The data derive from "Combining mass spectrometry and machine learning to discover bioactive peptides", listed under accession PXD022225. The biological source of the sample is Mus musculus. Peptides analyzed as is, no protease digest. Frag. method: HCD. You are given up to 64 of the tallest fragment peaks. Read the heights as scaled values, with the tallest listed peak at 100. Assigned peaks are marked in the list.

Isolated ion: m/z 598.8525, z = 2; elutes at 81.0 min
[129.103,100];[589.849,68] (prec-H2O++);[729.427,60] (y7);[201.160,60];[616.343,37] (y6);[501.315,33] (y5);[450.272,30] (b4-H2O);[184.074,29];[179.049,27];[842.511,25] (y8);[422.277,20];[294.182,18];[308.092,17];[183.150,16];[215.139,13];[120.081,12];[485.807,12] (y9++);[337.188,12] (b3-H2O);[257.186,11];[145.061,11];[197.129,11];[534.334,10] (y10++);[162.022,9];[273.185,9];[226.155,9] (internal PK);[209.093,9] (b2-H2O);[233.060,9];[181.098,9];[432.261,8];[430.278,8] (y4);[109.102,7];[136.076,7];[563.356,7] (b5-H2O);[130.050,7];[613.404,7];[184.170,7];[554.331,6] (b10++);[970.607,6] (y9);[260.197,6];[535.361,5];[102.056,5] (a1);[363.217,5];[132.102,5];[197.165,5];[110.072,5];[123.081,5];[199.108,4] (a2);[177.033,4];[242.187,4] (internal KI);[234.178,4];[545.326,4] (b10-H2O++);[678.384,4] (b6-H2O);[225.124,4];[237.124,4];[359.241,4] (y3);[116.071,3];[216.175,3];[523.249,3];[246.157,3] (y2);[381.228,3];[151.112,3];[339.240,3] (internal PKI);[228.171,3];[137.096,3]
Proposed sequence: EPKIIDAALRA
Confidence: secure
PTMs: none
Calculated monoisotopic mass: 1195.6925 Da
Mass error: -1.7 ppm
From protein: Cytochrome c oxidase subunit 5A, mitochondrial (Cox5a, P12787)
Precursor neutral mass: 1195.690 Da